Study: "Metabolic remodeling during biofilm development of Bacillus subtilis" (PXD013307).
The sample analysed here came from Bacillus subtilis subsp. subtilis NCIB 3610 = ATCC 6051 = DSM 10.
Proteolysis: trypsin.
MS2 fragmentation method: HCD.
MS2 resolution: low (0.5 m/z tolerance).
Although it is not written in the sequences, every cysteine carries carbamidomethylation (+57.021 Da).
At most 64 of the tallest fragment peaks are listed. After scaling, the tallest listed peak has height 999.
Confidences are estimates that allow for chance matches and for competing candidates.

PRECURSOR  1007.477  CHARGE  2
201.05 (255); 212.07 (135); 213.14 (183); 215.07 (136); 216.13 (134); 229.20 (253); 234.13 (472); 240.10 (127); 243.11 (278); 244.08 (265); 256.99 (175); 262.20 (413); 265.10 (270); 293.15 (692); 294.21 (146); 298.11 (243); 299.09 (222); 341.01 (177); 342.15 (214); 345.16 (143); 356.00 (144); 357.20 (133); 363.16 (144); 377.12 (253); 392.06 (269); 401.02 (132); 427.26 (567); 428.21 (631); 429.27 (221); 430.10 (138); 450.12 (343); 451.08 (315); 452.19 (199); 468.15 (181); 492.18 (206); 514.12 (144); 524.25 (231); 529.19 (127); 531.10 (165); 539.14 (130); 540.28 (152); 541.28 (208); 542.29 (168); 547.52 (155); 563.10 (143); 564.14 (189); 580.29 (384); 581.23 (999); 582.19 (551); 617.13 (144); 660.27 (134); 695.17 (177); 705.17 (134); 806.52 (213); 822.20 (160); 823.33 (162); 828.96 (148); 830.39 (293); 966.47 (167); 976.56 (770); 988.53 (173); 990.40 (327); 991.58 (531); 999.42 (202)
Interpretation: KTAENDGYEAIQLGFDDK - 90%
Modifications: none
Theoretical neutral mass: 2012.9327 Da
Bond coverage: 5 of 17
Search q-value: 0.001
Protein: Large ribosomal subunit protein uL3 (rplC, P42920)
Residues: 39-56
Species: Bacillus subtilis
Measured neutral mass: 2012.939 Da
Order not shown by the fragments: K1-I11, Q12-L13, D17-K18
Labelled peaks: y2 = 262.20, y3 = 377.12, y4 = 524.25, y5 = 581.23, y7 = 822.20, y9-18 = 988.53, b2-18 = 212.07, b2-17 = 213.14, b9-18 = 990.40